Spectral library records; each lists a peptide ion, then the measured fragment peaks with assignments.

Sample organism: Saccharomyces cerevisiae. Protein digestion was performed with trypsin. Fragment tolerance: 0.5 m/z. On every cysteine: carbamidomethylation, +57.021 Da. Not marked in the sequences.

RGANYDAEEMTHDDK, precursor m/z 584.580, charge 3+
```
m/z: 240.19 | I: 13.7
m/z: 244.17 | I: 10.5 = y2-18
m/z: 245.68 | I: 7.1
m/z: 262.18 | I: 9.4 = y2
m/z: 279.14 | I: 7.3
m/z: 306.18 | I: 10.4
m/z: 308.18 | I: 9.6 = y5(2+)
m/z: 330.11 | I: 8.8
m/z: 331.17 | I: 7.9
m/z: 339.20 | I: 9.1 = b6(2+)
m/z: 339.70 | I: 8.5
m/z: 371.26 | I: 16.5 = a4
m/z: 372.27 | I: 9.8
m/z: 399.25 | I: 58.7 = b4
m/z: 400.25 | I: 12.6 = b4+i
m/z: 413.56 | I: 7.1
m/z: 438.22 | I: 16.1 = y7(2+)
m/z: 438.73 | I: 8.2
m/z: 455.19 | I: 10.1
m/z: 469.20 | I: 9.0
m/z: 476.28 | I: 12.2
m/z: 486.22 | I: 8.3
m/z: 491.79 | I: 10.4
m/z: 493.74 | I: 7.5 = y8-18(2+)
m/z: 494.23 | I: 9.4
m/z: 495.69 | I: 9.2
m/z: 502.74 | I: 18.1 = y8(2+)
m/z: 504.25 | I: 11.7
m/z: 505.26 | I: 8.1
m/z: 514.27 | I: 18.3 = y4
m/z: 516.23 | I: 12.2
m/z: 529.26 | I: 9.9
m/z: 534.32 | I: 8.2 = a5
m/z: 538.26 | I: 12.4 = y9(2+)
m/z: 562.31 | I: 64.6 = b5
m/z: 566.76 | I: 6.9
m/z: 568.96 | I: 11.1
m/z: 575.79 | I: 9.8
m/z: 576.73 | I: 8.8
m/z: 578.62 | I: 6.9
m/z: 578.94 | I: 11.9 = precursor-18(3+)
m/z: 579.26 | I: 8.2
m/z: 579.62 | I: 16.3
m/z: 595.78 | I: 7.4 = y10(2+)
m/z: 597.27 | I: 8.2 = y5-18
m/z: 615.31 | I: 49.8 = y5
m/z: 620.30 | I: 8.0
m/z: 677.34 | I: 100.0 = b6 or y11(2+)
m/z: 678.33 | I: 35.1
m/z: 697.33 | I: 7.4
m/z: 711.33 | I: 7.6
m/z: 730.36 | I: 7.4 = b7-18
m/z: 745.85 | I: 11.6 = b13(2+)
m/z: 746.35 | I: 24.2 = y6
m/z: 746.84 | I: 11.8
m/z: 747.34 | I: 13.8
m/z: 748.37 | I: 49.6 = b7
m/z: 749.37 | I: 22.4 = b7+i
m/z: 857.38 | I: 20.0
m/z: 875.38 | I: 11.1
m/z: 875.40 | I: 21.6 = y7
m/z: 877.42 | I: 39.3 = b8
m/z: 1006.46 | I: 15.1 = b9
m/z: 1075.47 | I: 9.2 = y9
```
Probability: 99%